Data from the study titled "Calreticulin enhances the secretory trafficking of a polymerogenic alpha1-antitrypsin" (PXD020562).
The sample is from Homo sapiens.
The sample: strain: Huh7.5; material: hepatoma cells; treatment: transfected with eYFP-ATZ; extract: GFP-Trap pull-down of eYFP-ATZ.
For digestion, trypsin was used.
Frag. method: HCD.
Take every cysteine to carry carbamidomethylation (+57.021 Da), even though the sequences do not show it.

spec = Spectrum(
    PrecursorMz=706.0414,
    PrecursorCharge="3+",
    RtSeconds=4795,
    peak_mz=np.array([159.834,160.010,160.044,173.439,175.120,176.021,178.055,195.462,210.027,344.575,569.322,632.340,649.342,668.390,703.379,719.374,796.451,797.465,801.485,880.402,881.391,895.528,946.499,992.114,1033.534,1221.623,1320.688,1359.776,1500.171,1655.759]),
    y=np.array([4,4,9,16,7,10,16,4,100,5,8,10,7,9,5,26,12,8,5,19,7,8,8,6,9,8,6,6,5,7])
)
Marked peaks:
175.120: y1
569.322: b5
632.340: y6
668.390: b6
719.374: y7
796.451: b7
895.528: b8
946.499: y9
1033.534: y10
1221.623: y12
1320.688: y13
Top candidate: RQGVQVQVSTSNISSLEGAR
Reliability: strong
Elemental formula: C86H150N30O32
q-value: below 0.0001
Order taken from the database: R1-Q5, S9-T10, N12-I13, S15-A19